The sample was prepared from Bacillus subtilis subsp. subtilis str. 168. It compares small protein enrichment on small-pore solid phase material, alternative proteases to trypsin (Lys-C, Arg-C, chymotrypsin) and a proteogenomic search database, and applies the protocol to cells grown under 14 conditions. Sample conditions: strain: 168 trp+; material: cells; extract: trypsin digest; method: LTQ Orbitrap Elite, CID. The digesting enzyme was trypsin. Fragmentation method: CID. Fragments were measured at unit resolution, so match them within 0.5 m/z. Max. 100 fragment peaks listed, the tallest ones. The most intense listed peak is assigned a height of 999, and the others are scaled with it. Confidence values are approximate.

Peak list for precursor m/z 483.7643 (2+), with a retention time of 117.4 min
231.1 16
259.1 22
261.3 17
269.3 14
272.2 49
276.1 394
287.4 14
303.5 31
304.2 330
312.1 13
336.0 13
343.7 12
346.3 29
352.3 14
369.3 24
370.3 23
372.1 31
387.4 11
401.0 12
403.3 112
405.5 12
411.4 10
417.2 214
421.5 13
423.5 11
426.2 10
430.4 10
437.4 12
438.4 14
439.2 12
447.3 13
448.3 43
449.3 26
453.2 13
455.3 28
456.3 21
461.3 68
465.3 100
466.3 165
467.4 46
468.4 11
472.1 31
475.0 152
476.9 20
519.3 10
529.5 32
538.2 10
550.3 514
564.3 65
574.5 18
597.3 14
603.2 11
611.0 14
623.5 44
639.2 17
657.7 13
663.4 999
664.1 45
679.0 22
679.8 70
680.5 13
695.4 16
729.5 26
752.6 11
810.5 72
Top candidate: [Carbamidomethyl]-VFIFMPR (highly likely, 85%); or other (less likely, 15%)
Modifications: carbamidomethylation on the N-terminus
Calculated monoisotopic mass: 965.5157 Da
Explained intensity: 68%
Bonds covered: 5 of 6
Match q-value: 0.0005
From protein: Acetyl-coenzyme A synthetase (acsA, P39062)
Precursor neutral mass: 965.514 Da
Matched peaks: 272.2: y2; 403.3: y3; 550.3: y4; 663.4: y5; 810.5: y6; 304.2: b2; 417.2: b3; 564.3: b4; 276.1: a2; 475.0: precursor-18^2+